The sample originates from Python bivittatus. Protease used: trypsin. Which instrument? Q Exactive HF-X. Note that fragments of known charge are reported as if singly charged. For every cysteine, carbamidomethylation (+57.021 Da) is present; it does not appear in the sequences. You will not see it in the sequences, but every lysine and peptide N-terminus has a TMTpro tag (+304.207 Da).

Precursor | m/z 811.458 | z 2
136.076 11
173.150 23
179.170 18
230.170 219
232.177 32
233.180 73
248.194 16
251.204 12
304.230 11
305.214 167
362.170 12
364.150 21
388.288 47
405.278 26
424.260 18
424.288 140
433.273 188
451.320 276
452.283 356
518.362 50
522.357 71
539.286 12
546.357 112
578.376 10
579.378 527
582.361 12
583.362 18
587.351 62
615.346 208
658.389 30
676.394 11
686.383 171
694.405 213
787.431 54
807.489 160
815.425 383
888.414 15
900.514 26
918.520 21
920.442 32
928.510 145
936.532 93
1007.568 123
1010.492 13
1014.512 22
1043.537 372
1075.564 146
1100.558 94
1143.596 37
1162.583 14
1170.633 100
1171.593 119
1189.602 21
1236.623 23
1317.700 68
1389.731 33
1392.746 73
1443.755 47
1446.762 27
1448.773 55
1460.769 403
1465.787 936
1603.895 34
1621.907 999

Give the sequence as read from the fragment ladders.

Precursor m/z 811.458 at 2+ works out to 1620.901 Da neutral mass.

y ions read from the C-terminal end; the starting point is water plus a proton (19.018):
y1 451.320: +432.302 = K(+304.21)
y2 522.357: +71.037 = A
y3 579.378: +57.021 = G
y4 694.405: +115.027 = D
y5 807.489: +113.084 = L/I
y6 936.532: +129.043 = E
y7 1007.568: +71.036 = A
y8 1170.633: +163.065 = Y
The gap from the last y ion to the whole peptide (MH+) is 451.28, which corresponds to F with the terminal +304.21

b series, read from the N-terminus, starting from a proton (1.007):
b1 452.283: +451.276 = F with the terminal +304.21
b2 615.346: +163.063 = Y
b3 686.383: +71.037 = A
b4 815.425: +129.042 = E
b5 928.510: +113.085 = L/I
b6 1043.537: +115.027 = D
b7 1100.558: +57.021 = G
b8 1171.593: +71.035 = A
Between the last b ion and the whole peptide (MH+ - H2O): 432.31 = K(+304.21)

Record: peptide FYAEIDGAK, matched; mass 1620.901 Da, calculated. The masses do not tell L from I, so that choice is not read from the ladders.

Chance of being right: 99%
Fragment ions: [(136.076, "imm(Y)"), (305.214, "tag ion"), (364.150, "YAE internal"), (424.288, "a1"), (451.320, "y1"), (452.283, "b1"), (522.357, "y2"), (579.378, "y3"), (587.351, "a2"), (615.346, "b2"), (658.389, "a3"), (676.394, "y4-H2O"), (686.383, "b3"), (694.405, "y4"), (787.431, "a4"), (807.489, "y5"), (815.425, "b4"), (900.514, "a5"), (918.520, "y6-H2O"), (928.510, "b5"), (936.532, "y6"), (1007.568, "y7"), (1043.537, "b6"), (1100.558, "b7"), (1143.596, "a8"), (1170.633, "y8"), (1171.593, "b8"), (1621.907, "p")]